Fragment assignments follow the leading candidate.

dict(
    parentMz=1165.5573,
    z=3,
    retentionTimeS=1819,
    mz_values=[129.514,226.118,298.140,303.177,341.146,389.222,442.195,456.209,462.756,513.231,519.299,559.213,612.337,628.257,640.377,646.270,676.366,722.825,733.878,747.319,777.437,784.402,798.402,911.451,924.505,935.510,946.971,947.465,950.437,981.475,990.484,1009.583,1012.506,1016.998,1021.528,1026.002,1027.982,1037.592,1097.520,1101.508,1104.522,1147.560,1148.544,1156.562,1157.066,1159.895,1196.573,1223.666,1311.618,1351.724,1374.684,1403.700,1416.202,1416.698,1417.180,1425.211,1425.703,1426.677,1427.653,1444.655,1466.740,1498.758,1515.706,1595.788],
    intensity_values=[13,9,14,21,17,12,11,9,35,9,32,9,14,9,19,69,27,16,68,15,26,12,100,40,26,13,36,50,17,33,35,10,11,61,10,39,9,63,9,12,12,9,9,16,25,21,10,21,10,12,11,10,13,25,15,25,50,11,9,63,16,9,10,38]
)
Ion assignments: int(PEA) (298.140), int(PEN) (341.146), b6^2 (389.222), int(TPDQ) (442.195), int(PEASA) (456.209), b7^2 (462.756), int(PDQTA) (513.231), b8^2 (519.299), int(WQDE) (559.213), b9^2 (612.337), y6-18 (628.257), b5 (640.377), y6 (646.270), b10^2 (676.366), y14^2 (722.825), b11^2 (733.878), y7 (747.319), b6 (777.437), b12^2 (798.402), b14^2 (911.451), b7 (924.505), b15^2 (946.971), b15^2 13C (947.465), y19^2 (950.437), b16-18^2 (981.475), b16^2 (990.484), b17-18^2 (1016.998), b17^2 (1026.002), b8 (1037.592), y11 (1104.522), prec-17^3 (1159.895), b9 (1223.666), b10 (1351.724), b24^2 (1374.684), b25-18^2 (1416.202), b25-17^2 (1416.698), b25^2 (1425.211), b25^2 13C (1425.703), y14 (1444.655), b11 (1466.740), y15 (1515.706), b12 (1595.788)
Ranking:
- RIQLEHFIWQDEPEASAPENGKTATPDQTAD, probability 0.99
PTMs: none
Elemental formula: C151H228N42O54
Theoretical neutral mass: 3493.6386 Da
Intensity explained: 82%
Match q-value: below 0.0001
Organism: Akkermansia muciniphila
Precursor neutral mass: 3493.650 Da
Order taken from the database: R1-E5, P13-E14, P18-N20, G21-A24, P26-D31

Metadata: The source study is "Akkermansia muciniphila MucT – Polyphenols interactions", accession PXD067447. Organism: Akkermansia muciniphila ATCC BAA-835. Sample conditions: strain: MucT (ATCC BAA-835); material: cells; medium: basal medium; treatment: vehicle control; time: 12 h. The protease used was trypsin. Instrument = Orbitrap Exploris 480; fragmentation = HCD.